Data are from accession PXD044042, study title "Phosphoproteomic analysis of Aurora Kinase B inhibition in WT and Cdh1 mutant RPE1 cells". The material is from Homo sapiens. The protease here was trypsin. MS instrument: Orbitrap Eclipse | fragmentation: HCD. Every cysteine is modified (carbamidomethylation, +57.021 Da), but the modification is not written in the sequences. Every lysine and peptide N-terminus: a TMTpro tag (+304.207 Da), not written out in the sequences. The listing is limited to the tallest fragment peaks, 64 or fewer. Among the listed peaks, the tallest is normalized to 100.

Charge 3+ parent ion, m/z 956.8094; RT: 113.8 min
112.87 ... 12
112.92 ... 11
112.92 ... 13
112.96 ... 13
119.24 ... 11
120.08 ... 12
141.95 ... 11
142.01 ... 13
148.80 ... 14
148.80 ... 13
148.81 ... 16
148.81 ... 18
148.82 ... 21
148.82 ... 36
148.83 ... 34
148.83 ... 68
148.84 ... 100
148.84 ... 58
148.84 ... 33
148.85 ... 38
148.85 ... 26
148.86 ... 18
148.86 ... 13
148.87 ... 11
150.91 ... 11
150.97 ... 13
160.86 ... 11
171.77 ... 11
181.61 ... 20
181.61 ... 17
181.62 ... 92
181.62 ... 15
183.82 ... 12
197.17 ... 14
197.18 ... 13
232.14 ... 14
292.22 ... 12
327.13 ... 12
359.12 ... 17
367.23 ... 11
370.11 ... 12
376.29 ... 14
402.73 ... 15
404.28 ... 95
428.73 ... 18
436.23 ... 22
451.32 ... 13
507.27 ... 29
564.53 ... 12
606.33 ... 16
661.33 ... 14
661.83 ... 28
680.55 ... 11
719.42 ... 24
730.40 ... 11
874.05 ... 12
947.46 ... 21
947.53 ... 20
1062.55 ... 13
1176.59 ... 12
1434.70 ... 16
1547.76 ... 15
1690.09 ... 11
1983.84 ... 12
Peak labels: 120.08 -> Imm-F; 232.14 -> y2; 327.13 -> PND internal; 359.12 -> END internal; 376.29 -> a1; 404.28 -> b1; 436.23 -> y4; 507.27 -> y5; 606.33 -> y6; 719.42 -> y7; 730.40 -> b4; 947.46 -> b6; 947.53 -> y9; 1062.55 -> y10; 1176.59 -> y11; 1434.70 -> y13; 1547.76 -> y14
What it could be:
1. VPNDGCLNFIEENDEVLVAGFGR (99%)
Precursor error: -0.7 ppm
Explained intensity: 26%
Backbone bonds with an ion: 13 of 22
From protein: Small ribosomal subunit protein uS12 (RPS23, P62266)
Location: 85-107
Protein's organism: Homo sapiens
Precursor neutral mass: 2867.406 Da